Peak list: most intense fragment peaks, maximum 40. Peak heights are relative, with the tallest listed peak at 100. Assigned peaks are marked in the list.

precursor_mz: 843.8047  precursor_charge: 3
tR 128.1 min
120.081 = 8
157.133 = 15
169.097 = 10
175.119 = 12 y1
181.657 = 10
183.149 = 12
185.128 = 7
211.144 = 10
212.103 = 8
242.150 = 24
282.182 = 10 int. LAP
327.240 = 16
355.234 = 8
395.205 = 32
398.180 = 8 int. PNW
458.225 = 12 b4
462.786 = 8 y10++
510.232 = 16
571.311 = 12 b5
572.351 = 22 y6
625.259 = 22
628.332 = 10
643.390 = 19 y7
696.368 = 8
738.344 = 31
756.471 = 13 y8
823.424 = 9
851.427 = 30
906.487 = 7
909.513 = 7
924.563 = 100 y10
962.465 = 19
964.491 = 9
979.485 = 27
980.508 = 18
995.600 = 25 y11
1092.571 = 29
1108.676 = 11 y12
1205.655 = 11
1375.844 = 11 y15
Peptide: IDTQLPNWWGPILAPALAGVGALR
Confidence: strong, 90%
Alternatives: none close
Theoretical neutral mass: 2528.3904 Da
Mass error: +0.8 ppm
Share of listed intensity explained: 39%
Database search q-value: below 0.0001
Organism: Mycobacterium tuberculosis
Order not fixed by the main ion series: I1-Q4, P6-W9, G10-I12, P15-A16, G19-L23
Probable co-eluting peptide: ALGISADPIAATNQLIQLLDDYGR (3+, m/z 843.45): 185.13 [b2]; 242.15 [b3]; 355.23 [b4]; 395.21 [y3]; 510.23 [y4]; 625.26 [y5]; 628.33 [b7]; 738.34 [y6]; 851.43 [y7]; 979.49 [y8]; 1092.57 [y9]; 1205.66 [y10]

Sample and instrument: Material from Mycobacterium tuberculosis H37Rv was analysed. The digesting enzyme was trypsin. Spectrometer: Orbitrap Eclipse.